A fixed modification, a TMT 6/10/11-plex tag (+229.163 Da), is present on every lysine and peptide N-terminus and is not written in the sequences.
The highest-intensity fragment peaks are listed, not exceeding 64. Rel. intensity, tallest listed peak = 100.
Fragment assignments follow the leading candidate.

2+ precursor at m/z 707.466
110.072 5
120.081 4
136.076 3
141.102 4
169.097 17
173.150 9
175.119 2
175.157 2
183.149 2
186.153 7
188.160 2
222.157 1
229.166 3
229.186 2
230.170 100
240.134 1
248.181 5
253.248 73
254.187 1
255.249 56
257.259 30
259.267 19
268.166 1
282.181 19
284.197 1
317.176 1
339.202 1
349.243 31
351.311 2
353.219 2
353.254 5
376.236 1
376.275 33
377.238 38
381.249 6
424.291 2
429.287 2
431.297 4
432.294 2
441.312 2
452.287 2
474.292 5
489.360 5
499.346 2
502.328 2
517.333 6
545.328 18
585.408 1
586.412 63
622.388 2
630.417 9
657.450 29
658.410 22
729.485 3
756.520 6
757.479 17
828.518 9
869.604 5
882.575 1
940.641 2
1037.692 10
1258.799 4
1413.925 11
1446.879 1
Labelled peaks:
m/z 120.081: imm F
m/z 141.102: int(PA-CO)
m/z 169.097: int(PA)
m/z 230.170: whole tag
m/z 268.166: int(VAP)
m/z 282.181: int(PAL)
m/z 284.197: int(ALV)
m/z 349.243: a1
m/z 376.275: y1
m/z 377.238: b1
m/z 381.249: int(PALV)
m/z 452.287: int(PALVA)
m/z 474.292: b2
m/z 489.360: y2
m/z 517.333: a3
m/z 545.328: b3
m/z 586.412: y3
m/z 630.417: a4
m/z 657.450: y4
m/z 658.410: b4
m/z 729.485: a5
m/z 756.520: y5
m/z 757.479: b5
m/z 828.518: b6
m/z 869.604: y6
m/z 940.641: y7
m/z 1037.692: y8
m/z 1413.925: parent
Ranked matches: {"FPALVAPIK": 0.99}
Modifications: only the fixed ones | Bond coverage: 8 of 8 | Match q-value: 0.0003 | Protein: glycine--tRNA ligase (KIW84_036266, A0A9D4Y4F8) | Location: 599-607 | Neutral mass: 1412.917 Da

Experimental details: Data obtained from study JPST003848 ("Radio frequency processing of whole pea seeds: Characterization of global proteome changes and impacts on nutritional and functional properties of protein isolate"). The sample analysed here came from Lathyrus oleraceus subsp. oleraceus. The digest was prepared with trypsin. Spectra from Q Exactive.